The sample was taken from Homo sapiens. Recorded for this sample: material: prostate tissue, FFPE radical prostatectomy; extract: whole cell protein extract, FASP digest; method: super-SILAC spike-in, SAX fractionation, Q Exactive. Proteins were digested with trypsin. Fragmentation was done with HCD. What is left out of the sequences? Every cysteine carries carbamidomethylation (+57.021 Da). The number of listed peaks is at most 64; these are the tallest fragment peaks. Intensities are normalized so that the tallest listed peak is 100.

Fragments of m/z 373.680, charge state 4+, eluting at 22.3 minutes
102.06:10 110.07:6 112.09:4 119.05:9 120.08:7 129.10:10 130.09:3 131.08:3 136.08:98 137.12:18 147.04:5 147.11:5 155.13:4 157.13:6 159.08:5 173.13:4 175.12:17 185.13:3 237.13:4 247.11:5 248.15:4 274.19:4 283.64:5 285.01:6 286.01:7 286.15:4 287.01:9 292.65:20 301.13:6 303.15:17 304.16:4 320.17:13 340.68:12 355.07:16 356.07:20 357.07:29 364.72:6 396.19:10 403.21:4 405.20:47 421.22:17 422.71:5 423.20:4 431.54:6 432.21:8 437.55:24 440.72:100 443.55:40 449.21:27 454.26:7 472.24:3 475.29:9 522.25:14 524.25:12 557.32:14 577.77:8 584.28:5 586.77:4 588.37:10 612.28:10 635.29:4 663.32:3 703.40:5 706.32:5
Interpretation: YREYAERGYER
Estimated probability: 99%
Modified residues: none | Elemental formula: C65H94N20O21 | Monoisotopic mass: 1490.6902 Da | Bond coverage: 8 of 10 | Taxon: Homo sapiens | Precursor neutral mass: 1490.691 Da
Assigned peaks: 102.06 immonium E, 112.09 immonium R-NH3, 136.08 immonium Y, 175.12 y1, 286.15 y2-H2O, 303.15 b2-NH3, 320.17 b2, 340.68 y5(2+), 396.19 y6-H2O(2+), 405.20 y6(2+), 421.22 a3, 432.21 y7-NH3(2+), 440.72 y7(2+), 443.55 y10(3+), 449.21 b3, 522.25 y8(2+), 524.25 y4, 577.77 y9-H2O(2+), 584.28 a4, 586.77 y9(2+), 612.28 b4, 663.32 y5-NH3